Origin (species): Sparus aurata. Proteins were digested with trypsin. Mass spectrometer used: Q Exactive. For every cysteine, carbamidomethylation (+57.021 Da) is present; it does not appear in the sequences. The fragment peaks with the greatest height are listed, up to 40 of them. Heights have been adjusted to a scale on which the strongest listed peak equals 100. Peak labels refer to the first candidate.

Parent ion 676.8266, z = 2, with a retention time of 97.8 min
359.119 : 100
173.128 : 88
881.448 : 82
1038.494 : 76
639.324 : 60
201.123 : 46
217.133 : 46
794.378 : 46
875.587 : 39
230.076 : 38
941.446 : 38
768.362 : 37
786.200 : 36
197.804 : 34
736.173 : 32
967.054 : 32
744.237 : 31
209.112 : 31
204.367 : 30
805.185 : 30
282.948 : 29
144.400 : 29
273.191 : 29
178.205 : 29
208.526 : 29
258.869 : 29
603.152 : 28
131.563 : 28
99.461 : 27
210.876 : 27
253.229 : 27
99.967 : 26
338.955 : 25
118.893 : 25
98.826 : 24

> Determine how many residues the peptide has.
11 residues in total.

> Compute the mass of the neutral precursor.
A neutral mass of 1351.639 Da follows from (m/z − 1.00728) × 2.

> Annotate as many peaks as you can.
y5 at 639.32, y6 +E at 768.36, y7 +I at 881.45, b2 +ND at 230.08, b3 +E at 359.12

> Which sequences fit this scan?
#1 NDEIIEYGPFR 0.99

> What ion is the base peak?
The signal at m/z 359.119 is annotated b3: the first 3 residues (NDE), charge 1+.

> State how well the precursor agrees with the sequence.
The calculated m/z equals 676.8277; accordingly, the error equals -1.6 ppm.